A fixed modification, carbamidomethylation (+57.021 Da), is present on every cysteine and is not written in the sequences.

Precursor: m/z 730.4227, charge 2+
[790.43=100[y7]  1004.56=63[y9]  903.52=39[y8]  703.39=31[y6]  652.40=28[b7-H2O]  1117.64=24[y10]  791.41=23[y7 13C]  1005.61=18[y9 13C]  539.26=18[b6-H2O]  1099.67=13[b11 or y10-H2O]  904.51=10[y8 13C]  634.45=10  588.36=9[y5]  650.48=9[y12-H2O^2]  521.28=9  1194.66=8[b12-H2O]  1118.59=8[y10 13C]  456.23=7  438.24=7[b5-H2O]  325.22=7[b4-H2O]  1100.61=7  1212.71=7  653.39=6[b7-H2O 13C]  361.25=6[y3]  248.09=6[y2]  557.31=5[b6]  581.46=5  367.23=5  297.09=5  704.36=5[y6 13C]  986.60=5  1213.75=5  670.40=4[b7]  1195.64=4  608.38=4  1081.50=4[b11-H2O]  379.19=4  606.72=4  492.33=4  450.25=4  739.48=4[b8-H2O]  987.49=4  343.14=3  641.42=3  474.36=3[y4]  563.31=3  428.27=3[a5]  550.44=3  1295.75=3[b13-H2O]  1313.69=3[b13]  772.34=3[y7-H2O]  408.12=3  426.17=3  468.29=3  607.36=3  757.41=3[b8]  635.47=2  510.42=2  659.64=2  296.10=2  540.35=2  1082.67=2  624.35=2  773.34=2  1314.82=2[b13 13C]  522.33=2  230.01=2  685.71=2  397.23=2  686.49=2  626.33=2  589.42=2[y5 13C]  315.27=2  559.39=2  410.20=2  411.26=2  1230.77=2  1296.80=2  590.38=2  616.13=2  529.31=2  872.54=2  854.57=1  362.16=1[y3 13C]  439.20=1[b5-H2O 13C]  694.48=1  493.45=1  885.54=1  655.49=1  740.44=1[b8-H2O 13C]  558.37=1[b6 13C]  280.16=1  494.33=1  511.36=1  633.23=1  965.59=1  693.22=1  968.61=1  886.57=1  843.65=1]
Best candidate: AASILTISDNLITK, probability 0.99
Modifications: none | Elemental formula: C64H114N16O22 | Monoisotopic mass: 1458.8294 Da | Precursor mass error: +1.0 ppm | Cleavages seen: 10 of 13 | Protein: Uridine phosphorylase (deoD, Q601A5) | Protein positions: 196-209 | Neutral mass: 1458.831 Da | Order taken from the database: A1-I4

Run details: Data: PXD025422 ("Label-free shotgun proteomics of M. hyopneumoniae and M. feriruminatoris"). The study covers Mesomycoplasma hyopneumoniae 232 and Mycoplasma feriruminatoris. The peptides come from proteins digested with trypsin. Precursors were fragmented using CID; instrument: LTQ Orbitrap Velos. The fragment scans are low resolution (about ±0.5 m/z).